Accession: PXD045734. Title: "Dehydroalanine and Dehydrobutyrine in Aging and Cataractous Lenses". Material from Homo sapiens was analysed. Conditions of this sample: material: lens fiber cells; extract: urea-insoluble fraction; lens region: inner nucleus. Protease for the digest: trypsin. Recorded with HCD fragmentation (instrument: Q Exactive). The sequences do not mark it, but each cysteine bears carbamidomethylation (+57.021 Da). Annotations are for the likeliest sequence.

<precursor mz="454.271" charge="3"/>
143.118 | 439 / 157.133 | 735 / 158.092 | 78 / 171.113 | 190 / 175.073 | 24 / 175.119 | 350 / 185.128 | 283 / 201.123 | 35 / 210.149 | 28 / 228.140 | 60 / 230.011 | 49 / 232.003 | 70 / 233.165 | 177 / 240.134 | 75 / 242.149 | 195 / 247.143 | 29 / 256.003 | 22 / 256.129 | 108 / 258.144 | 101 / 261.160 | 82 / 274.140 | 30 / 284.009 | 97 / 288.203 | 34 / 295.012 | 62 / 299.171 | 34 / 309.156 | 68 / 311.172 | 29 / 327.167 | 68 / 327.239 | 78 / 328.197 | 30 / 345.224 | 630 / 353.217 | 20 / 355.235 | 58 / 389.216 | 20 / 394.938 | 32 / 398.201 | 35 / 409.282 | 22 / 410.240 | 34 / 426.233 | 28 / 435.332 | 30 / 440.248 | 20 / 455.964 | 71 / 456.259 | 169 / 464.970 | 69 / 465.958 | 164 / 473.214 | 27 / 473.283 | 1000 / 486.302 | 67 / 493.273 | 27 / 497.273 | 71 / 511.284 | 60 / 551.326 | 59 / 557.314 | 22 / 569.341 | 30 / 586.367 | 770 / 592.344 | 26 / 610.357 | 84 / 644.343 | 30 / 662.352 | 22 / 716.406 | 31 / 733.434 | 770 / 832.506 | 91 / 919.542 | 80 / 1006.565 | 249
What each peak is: y1 +R 175.119, y2 +L 288.203, y3 +G 345.224, y4 +Q 473.283, y5 +L 586.367, y6 +F 733.434, y7 +V 832.506, y8 +S 919.542, y9 +S 1006.565, b2 +AL 185.128, b3 +G 242.149, b4 +I 355.235, y1-NH3 158.092, y3-NH3 328.197, y4-NH3 456.259, y5-NH3 569.341, y6-NH3 716.406, y10-H2O++ 551.326, b6-H2O 511.284, b7-H2O 610.357, a2 157.133, a4 327.239, int LG-CO 143.118, int LG 171.113, int SS 175.073, int IS 201.123, int FL-CO 233.165, int GIS-H2O 240.134, int VF 247.143, int SSV-H2O 256.129, int GIS 258.144, int FL 261.160, int SSV 274.140, int LQG 299.171, int FLQ 389.216
Interpretation: ALGISSVFLQGLR, probability 99%
PTMs: none
Formula: C62H105N17O17
Calculated monoisotopic mass: 1359.7874 Da
Explained intensity: 84%
Backbone bonds with an ion: 11 of 12
Protein match: Phakinin (BFSP2, Q13515)
Protein positions: 77-89